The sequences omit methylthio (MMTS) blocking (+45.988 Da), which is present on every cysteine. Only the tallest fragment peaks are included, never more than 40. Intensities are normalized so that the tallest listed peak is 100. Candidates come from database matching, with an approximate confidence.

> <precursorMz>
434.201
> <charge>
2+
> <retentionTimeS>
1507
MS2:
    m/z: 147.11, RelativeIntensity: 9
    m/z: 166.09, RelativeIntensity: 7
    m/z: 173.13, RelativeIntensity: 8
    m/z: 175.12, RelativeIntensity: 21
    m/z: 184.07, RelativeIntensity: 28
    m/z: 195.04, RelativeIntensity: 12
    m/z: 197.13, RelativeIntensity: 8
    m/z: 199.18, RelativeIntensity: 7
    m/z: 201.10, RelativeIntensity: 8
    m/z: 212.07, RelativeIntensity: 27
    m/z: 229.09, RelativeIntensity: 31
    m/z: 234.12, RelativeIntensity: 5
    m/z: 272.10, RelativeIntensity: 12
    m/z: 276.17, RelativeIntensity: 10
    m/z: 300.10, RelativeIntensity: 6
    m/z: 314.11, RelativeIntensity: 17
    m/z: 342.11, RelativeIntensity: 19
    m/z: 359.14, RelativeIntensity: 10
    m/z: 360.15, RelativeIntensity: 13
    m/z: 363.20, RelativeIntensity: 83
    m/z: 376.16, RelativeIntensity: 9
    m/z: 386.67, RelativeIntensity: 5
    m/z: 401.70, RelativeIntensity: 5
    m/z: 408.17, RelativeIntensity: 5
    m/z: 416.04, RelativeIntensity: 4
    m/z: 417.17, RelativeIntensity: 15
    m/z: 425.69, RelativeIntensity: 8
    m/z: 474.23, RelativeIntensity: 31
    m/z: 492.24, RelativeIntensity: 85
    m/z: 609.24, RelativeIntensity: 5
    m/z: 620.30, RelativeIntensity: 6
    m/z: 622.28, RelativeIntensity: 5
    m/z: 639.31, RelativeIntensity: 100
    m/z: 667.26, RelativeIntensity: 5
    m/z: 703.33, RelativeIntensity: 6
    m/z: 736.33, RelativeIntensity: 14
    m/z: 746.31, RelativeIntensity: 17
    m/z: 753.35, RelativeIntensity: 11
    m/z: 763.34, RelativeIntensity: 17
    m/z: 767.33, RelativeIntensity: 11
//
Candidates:
* NNFESTR (confidence 0.99)
Modified residues: none
Calculated monoisotopic mass: 866.3882 Da
Explained intensity: 64%
Bonds covered: 6 of 6
Protein's organism: Mus musculus
Observed mass: 866.387 Da
Stretches of unproven order: none
Fragment assignments: {"y1": 175.12, "a2": 201.10, "b2-NH3": 212.07, "b2": 229.09, "y2": 276.17, "b3-NH3": 359.14, "y3": 363.20, "b3": 376.16, "parent-NH3^2": 425.69, "y4-H2O": 474.23, "y4": 492.24, "y5-NH3": 622.28, "y5": 639.31, "y6-NH3": 736.33, "y6": 753.35}

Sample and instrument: The sample originates from Mus musculus. Sample conditions: strain: TSGFP trophoblast stem cell line; material: trophoblast stem cells; genotype: Tbl1x-3xFlag overexpression; treatment: PD0325901; dose: 3 µM; extract: anti-FLAG co-immunoprecipitation of nuclear extract, on-bead digest; method: Orbitrap Fusion Lumos. The protein sample was treated with trypsin for digestion. Frag. method: HCD.